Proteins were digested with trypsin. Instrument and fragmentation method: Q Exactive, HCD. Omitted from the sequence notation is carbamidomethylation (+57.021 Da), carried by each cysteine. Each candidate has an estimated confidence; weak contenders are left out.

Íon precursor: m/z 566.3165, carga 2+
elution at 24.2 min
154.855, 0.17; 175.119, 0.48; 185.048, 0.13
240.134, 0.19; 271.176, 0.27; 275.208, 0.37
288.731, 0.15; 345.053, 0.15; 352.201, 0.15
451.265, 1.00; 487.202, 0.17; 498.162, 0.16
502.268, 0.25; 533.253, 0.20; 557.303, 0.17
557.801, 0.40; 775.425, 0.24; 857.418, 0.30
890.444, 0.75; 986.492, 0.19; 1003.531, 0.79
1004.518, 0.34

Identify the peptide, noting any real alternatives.
1) KLDEELEKK (high)

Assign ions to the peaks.
275.208 (y2), 487.202 (internal-LDEE), 502.268 (y8 2+), 557.801 (parent-NH3 2+), 775.425 (y6), 857.418 (b7), 890.444 (y7), 986.492 (y8-NH3), 1003.531 (y8)

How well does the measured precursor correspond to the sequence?
From the calculated m/z, 566.3164, an error of +0.1 ppm follows.

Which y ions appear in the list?
y2, y6, y7 and y8.

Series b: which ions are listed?
b7.